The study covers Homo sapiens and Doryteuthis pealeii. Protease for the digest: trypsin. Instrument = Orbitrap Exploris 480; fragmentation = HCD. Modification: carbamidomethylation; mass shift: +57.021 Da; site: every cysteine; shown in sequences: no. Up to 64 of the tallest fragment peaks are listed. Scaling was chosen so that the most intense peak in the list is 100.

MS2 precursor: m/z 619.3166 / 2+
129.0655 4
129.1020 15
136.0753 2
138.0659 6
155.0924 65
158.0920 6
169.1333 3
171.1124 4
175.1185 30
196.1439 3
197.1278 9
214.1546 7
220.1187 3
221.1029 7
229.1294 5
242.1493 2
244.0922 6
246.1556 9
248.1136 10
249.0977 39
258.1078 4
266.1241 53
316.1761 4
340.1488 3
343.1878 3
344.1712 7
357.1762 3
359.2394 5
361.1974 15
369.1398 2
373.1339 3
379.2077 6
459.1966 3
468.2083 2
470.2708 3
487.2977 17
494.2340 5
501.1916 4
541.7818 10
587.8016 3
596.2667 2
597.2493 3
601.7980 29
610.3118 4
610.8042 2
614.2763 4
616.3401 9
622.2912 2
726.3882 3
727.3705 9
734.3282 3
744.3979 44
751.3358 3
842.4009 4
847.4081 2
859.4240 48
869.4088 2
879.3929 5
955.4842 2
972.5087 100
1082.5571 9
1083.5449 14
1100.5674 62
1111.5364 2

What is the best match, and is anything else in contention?
#1 HQIDQEQIAR 0.99

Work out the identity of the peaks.
y1-NH3: 158.0920
y1: 175.1185
QI-CO internal: 214.1546
y2-NH3: 229.1294
QI internal: 242.1493
DQ internal: 244.0922
y2: 246.1556
b2-H2O: 248.1136
b2-NH3: 249.0977
QE internal: 258.1078
b2: 266.1241
QID internal: 357.1762
y3: 359.2394
b3-H2O: 361.1974
DQE internal: 373.1339
b3: 379.2077
y4-NH3: 470.2708
y4: 487.2977
b4: 494.2340
DQEQ internal: 501.1916
y9-H2O++: 541.7818
precursor-H2O++: 610.3118
precursor-NH3++: 610.8042
y5: 616.3401
b5: 622.2912
y6-H2O: 726.3882
y6-NH3: 727.3705
y6: 744.3979
b6: 751.3358
y7-NH3: 842.4009
y7: 859.4240
b7: 879.3929
y8-NH3: 955.4842
y8: 972.5087
y9-H2O: 1082.5571
y9-NH3: 1083.5449
y9: 1100.5674

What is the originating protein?
60 kDa neurofilament protein (Q01240, Doryteuthis pealeii), residues 192 to 201 (other genes whose proteins hold it: 2).

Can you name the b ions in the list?
b2, b3, b4, b5, b6 and b7.

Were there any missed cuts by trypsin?
Missed cleavages: none.